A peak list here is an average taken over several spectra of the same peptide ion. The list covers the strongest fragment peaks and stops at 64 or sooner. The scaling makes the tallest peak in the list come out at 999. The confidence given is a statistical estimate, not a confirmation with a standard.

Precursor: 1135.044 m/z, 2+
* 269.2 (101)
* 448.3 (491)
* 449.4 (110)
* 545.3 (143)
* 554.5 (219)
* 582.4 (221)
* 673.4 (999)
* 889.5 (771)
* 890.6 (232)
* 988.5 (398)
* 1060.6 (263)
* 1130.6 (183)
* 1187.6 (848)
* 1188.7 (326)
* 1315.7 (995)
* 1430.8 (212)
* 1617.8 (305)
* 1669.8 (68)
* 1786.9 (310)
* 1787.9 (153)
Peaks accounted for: 673.4 [y9] | 1315.7 [y17] | 1187.6 [y15] | 889.5 [y11] | 988.5 [y12] | 1188.7 [y15 iso1] | 1786.9 [y22] | 890.6 [y11 iso1] | 582.4 [b7] | 554.5 [a7] | 1430.8 [y18] | 1130.6 [y14] | 1787.9 [y22 iso1] | 545.3 [y7] | 1669.8 [y21-H2O]
Sequence: SVGPAAVAEGDGAGAAVTDAGAAGGGGR
Estimated probability: 0.90
Runners-up: -
Bonds covered: 10 of 27; Order not fixed by the main ion series: S1-A6, A8-G10, G12-A13, T18-D19, A20-G21, A22-R28

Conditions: The sample was sourced from Zea mays. The fragments were produced by HCD. Fragment masses are of low resolution, good to about 0.5 m/z.